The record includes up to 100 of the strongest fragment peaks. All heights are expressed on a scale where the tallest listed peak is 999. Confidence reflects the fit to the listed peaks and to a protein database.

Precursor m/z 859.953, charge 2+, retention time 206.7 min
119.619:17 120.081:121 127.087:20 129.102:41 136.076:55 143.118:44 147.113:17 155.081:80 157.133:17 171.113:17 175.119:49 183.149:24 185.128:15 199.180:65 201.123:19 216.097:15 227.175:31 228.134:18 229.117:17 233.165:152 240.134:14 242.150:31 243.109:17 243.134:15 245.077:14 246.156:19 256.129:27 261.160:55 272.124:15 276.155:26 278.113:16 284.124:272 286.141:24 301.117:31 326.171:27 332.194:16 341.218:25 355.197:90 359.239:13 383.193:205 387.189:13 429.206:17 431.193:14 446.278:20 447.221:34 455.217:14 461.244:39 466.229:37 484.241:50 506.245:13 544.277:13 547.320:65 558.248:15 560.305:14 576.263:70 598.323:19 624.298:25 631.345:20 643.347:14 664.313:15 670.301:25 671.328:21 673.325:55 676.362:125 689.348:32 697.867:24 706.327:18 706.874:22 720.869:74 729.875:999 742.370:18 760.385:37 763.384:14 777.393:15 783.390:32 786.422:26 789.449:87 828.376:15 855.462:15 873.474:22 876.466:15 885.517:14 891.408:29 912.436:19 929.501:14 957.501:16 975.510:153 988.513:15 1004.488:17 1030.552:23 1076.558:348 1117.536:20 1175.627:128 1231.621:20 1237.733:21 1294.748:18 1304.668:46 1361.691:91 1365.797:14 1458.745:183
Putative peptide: FLPGEVTS(fo)AIETSLAR (prob. 0.90)
Mods: formylation on S8
Formula: C76H123N19O26
Monoisotopic mass: 1717.8887 Da
Intensity explained: 68%
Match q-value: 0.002
Order taken from the database: S8-A9, T12-S13
Peak identities: F immonium at 120.081; int. PG-CO at 127.087; int. PG at 155.081; int. AI-CO at 157.133; y1+ at 175.119; int. AI at 185.128; int. VT at 201.123; int. EV at 229.117; a2+ at 233.165; int. IE at 243.134; y2+ at 246.156; b2+ at 261.160; int. PGE at 284.124; int. GEV at 286.141; y3+ at 359.239; int. PGEV at 383.193; int. GEVT at 387.189; int. PGEVT at 484.241; b5+ at 544.277; y5+ at 547.320; b6+ at 643.347; y6+ at 676.362; y14-H2O++ at 720.869; y14++ at 729.875; y15++ at 786.422; y7+ at 789.449; y9-H2O+ at 957.501; y9+ at 975.510; y10+ at 1076.558; y11+ at 1175.627; y12+ at 1304.668; y13+ at 1361.691; y14+ at 1458.745

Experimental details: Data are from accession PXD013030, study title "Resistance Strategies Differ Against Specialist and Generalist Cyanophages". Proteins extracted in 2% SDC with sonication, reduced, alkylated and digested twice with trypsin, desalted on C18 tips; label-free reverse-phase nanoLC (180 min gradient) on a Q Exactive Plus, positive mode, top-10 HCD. Conditions of this sample: organism: Synechococcus; treatment: cyanophage infection. Proteolytic enzyme: trypsin. The fragmentation method was HCD.